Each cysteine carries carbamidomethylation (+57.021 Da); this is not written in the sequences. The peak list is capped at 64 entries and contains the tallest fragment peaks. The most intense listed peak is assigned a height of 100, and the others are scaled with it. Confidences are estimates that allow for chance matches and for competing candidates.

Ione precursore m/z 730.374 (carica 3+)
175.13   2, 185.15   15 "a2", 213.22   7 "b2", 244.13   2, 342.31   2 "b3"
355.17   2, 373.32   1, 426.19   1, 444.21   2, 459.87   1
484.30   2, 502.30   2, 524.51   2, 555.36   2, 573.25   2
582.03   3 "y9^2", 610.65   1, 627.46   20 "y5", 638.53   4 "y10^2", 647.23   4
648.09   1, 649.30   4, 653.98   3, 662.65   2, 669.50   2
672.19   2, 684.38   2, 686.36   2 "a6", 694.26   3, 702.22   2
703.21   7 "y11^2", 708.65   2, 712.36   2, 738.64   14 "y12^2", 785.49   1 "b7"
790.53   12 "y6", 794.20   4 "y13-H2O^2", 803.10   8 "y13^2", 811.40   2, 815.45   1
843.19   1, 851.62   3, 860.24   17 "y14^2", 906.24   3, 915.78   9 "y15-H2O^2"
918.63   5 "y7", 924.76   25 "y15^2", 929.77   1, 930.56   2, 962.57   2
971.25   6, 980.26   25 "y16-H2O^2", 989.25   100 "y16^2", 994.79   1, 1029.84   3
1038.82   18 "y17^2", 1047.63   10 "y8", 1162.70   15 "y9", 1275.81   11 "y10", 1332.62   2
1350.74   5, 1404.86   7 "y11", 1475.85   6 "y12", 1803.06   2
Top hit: LVEENEAEIDEKYPNLKR - 99%
Calculated mass: 2188.1012 Da; Stretches of unproven order: P14-R18

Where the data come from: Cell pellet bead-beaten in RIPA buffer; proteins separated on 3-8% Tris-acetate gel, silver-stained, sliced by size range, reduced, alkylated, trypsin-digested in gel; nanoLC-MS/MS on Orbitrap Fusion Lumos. Sample conditions: run type: fraction series; organism: Candidatus Nanohaloarchaeum antarcticus with Halorubrum lacusprofundi (enrichment co-culture); material: cells (whole cell protein extract); extract: SDS-PAGE gel slice, in-gel trypsin digest; fraction: gel slice 175-315 kDa. Proteins were proteolysed with trypsin. The mass spectrometer was Orbitrap Fusion Lumos. Fragment m/z values are accurate only to about 0.5.